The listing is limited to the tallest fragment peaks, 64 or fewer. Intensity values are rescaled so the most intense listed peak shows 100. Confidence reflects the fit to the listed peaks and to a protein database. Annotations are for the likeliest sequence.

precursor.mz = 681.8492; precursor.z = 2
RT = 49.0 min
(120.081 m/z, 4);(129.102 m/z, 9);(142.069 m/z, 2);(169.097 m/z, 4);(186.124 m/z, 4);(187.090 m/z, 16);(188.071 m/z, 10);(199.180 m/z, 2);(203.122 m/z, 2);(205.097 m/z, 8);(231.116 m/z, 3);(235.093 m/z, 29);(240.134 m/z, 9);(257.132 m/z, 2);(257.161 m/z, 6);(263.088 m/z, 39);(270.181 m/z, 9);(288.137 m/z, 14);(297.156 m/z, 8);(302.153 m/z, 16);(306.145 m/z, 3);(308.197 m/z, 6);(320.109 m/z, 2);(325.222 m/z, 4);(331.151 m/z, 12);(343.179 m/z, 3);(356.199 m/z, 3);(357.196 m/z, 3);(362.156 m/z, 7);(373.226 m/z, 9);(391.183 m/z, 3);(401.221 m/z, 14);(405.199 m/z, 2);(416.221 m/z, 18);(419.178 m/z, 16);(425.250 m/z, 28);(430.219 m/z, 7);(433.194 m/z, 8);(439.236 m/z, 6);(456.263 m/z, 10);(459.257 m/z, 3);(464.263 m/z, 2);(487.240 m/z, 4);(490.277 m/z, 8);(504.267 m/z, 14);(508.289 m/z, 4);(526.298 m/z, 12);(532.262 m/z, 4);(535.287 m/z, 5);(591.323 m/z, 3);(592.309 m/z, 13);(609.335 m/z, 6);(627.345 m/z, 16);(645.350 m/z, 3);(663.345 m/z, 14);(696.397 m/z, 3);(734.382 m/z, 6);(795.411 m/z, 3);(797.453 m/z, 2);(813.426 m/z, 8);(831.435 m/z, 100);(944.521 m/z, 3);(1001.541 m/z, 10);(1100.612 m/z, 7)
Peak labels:
- y1, 205.097
- y2, 306.145
- y4, 535.287
- y5, 592.309
- y6, 663.345
- y7, 734.382
- y8, 831.435
- y8^2, 416.221
- y9, 944.521
- y10, 1001.541
- y11, 1100.612
- b2, 263.088
- b3, 362.156
- b4, 419.178
- b5, 532.262
- y2-H2O, 288.137
- y8-H2O, 813.426
- a2, 235.093
- a4, 391.183
- a5, 504.267
- int PA, 169.097
- int GK, 186.124
- int MV-CO, 203.122
- int MV, 231.116
- int PAA, 240.134
- int AGK, 257.161
- int VGL, 270.181
- int PAAG, 297.156
- int MVGL, 401.221
- int PAAGK, 425.250
- int PAAGKT, 526.298
Putative IDs: {"MMVGLPAAGKTTW": 0.99}
Mods: none
Chemical formula: C61H99N15O16S2
Matched intensity: 69%
Backbone bonds with an ion: 10 of 12
Source protein: Heterogeneous nuclear ribonucleoprotein U-like protein 1 (HNRNPUL1, Q9BUJ2)
Protein positions: 425-437
Order not fixed by the main ion series: K10-T11

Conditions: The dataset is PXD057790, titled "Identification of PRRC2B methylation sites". Species sampled: Homo sapiens. Recorded for this sample: strain: HEK 293T; extract: chymotrypsin digest. The protease here was chymotrypsin. Spectra from Q Exactive, fragmentation method HCD.